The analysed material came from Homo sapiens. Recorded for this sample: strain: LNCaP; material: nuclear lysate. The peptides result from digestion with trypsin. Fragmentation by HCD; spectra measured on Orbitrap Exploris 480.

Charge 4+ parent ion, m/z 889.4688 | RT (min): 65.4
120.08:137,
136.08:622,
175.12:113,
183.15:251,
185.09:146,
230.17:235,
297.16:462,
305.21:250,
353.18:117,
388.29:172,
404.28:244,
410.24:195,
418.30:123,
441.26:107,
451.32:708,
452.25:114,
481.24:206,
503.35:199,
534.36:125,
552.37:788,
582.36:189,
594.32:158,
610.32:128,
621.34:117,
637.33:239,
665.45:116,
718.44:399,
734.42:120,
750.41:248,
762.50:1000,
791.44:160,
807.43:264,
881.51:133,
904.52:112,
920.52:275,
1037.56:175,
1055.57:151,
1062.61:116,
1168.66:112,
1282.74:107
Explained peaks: 451.32: y(1)+ +K[+304.2071], 552.37: y(2)+ +T, 665.45: y(3)+ +I, 762.50: y(4)+ +P, 1062.61: y(7)+ +N[+0.9840]GQ, 452.25: b(1)+ +[+304.2071]-M[+15.9949], 637.33: b(3)+ +GQ, 750.41: b(4)+ +L, 807.43: b(5)+ +G, 920.52: b(6)+ +L, 534.36: y(2)-H2O+, 185.09: int. PS, 297.16: int. PAQ, 353.18: int. PSPA, 410.24: int. PAQI, 481.24: int. PSPAQ, 594.32: int. PSPAQI, 136.08: Imm-Y, 305.21: cleaved tag
Best candidate: [+304.2071]-M[+15.9949]GQLGLGNQTDAVPSPAQIMYN[+0.9840]GQPITK[+304.2071], likely, 80%
Precursor neutral mass: 3553.846 Da